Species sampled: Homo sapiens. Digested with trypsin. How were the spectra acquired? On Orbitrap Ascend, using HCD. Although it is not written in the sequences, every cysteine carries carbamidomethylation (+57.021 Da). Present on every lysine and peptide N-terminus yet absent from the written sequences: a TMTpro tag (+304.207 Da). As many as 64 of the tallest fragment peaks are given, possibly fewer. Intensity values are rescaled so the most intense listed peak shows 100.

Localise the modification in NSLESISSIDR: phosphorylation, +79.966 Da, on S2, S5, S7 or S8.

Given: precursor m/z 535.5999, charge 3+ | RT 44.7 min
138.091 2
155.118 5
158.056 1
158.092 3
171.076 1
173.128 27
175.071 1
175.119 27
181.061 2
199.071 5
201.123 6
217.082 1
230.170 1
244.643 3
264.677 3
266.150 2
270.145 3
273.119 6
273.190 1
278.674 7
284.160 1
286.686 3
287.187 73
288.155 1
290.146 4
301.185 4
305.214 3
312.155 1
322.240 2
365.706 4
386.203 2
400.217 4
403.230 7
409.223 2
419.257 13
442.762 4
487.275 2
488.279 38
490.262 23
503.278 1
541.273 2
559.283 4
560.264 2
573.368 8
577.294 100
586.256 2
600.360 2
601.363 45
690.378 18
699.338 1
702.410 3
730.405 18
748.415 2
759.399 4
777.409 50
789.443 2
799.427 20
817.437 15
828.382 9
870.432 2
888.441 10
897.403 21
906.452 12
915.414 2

Compatible with y7 at 777.409, b4 at 828.382 and y8 at 906.452: S2. Not compatible: S5. y5 at 577.294, y6 at 690.378 and y7 at 777.409 can be explained by S2 but not by S7. The ions y4 at 490.262, y5 at 577.294 and y7 at 777.409 fit S2 and not S8. Position of the modification: S2. Written out: NS(ph)LESISSIDR.

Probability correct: 0.99
Fragment ions:
158.09  y1-NH3
173.13  int(SI-CO)
175.07  int(SS)
175.12  y1
199.07  int(ES-H2O)
201.12  int(SI)
217.08  int(ES)
270.15  int(SIS-H2O)
273.12  y2-NH3
288.16  int(SIS)
290.15  y2
305.21  whole tag
386.20  y3-NH3
403.23  y3
419.26  b1
488.28  b2-H3PO4
490.26  y4
559.28  y5-H2O
560.26  y5-NH3
577.29  y5
586.26  b2
601.36  b3-H3PO4
690.38  y6
699.34  b3
730.41  b4-H3PO4
759.40  y7-H2O
777.41  y7
817.44  b5-H3PO4
828.38  b4
888.44  y8-H2O
897.40  b5-H2O
906.45  y8
915.41  b5